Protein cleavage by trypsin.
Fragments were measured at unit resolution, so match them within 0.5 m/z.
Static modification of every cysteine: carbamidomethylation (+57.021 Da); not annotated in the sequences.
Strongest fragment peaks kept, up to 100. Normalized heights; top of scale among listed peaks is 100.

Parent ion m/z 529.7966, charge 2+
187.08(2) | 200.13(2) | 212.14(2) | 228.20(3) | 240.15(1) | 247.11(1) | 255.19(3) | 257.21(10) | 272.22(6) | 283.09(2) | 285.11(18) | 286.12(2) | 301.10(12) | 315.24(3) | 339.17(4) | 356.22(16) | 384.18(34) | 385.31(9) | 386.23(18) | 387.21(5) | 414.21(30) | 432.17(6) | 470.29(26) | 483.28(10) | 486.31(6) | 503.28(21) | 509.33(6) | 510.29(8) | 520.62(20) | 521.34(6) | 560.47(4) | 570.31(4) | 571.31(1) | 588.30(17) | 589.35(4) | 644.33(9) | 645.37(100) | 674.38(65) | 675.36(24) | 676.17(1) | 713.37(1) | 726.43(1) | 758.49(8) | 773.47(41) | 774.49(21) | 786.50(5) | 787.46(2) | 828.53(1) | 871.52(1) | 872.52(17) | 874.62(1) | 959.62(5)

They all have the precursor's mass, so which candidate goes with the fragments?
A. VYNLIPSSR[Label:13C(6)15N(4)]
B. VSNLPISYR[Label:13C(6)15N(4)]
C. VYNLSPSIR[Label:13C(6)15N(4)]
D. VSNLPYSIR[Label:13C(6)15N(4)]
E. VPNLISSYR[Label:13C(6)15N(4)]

Choose D, VSNLPYSIR[Label:13C(6)15N(4)]. Number of matched b and y ions: 6 for A, 8 for B, 5 for C, 10 for D and 3 for E.

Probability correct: 90%
Peak labels: {"645.37": "y5", "674.38": "b6", "414.21": "b4", "675.36": "b6 isotope", "520.62": "precursor-H2O(2+)", "386.23": "a4", "872.52": "y7", "301.10": "b3", "483.28": "a5", "385.31": "y3", "758.49": "y6", "959.62": "y8"}